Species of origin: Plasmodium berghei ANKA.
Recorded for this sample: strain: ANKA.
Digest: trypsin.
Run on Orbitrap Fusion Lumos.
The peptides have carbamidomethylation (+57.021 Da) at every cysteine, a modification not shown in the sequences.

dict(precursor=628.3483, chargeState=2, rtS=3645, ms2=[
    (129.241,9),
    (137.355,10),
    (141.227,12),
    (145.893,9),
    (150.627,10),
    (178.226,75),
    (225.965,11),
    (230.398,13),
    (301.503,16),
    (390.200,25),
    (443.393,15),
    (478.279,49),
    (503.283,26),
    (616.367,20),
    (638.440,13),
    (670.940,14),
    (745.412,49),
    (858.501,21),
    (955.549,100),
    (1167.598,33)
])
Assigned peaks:
390.200 → y4
478.279 → y9++
503.283 → y5
616.367 → y6
745.412 → y7
858.501 → y8
955.549 → y9
Sequences that fit: {"VSNPIELIGGEK": 0.99}
Formula: C55H94N14O19
Precursor error: +0.1 ppm
Intensity explained: 55%
Backbone bonds with an ion: 6 of 11
Organism: Plasmodium berghei
Precursor neutral mass: 1254.682 Da
Order not fixed by the main ion series: V1-N3, G9-K12